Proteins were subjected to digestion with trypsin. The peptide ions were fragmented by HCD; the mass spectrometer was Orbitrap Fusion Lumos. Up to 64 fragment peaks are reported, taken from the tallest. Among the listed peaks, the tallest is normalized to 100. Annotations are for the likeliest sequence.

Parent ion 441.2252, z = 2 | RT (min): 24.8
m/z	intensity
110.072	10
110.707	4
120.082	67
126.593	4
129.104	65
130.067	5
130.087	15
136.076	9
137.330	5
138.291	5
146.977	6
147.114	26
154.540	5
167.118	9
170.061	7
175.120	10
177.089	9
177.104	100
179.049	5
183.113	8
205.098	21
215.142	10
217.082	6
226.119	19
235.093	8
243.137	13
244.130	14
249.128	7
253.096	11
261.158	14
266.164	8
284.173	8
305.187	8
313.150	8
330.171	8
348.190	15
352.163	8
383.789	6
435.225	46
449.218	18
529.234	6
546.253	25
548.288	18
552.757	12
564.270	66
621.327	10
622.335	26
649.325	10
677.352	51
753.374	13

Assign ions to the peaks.
147.114 is y1 +K, 261.158 is y2 +N, 348.190 is y3 +S, 435.225 is y4 +S, 564.270 is y5 +E, 677.352 is y6 +I, 205.098 is b2 +GF, 129.104 is y1-H2O, 130.087 is y1-NH3, 244.130 is y2-NH3, 546.253 is y5-H2O, 330.171 is y6-H2O++, 177.104 is a2, 215.142 is internal IE-CO, 217.082 is internal ES, 243.137 is internal IE, 120.082 is immonium F

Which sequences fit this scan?
GFIESSNK
Certainty: almost certain

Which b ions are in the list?
b2.

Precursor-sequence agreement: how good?
Against the calculated m/z of 441.2218, the error is +7.7 ppm.

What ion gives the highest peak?
m/z: 177.104 | Ion: a2 | Description: the first 2 residues (GF), charge 1+, minus CO

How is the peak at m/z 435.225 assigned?
The peak at m/z 435.225 is y4: the last 4 residues (SSNK), charge 1+.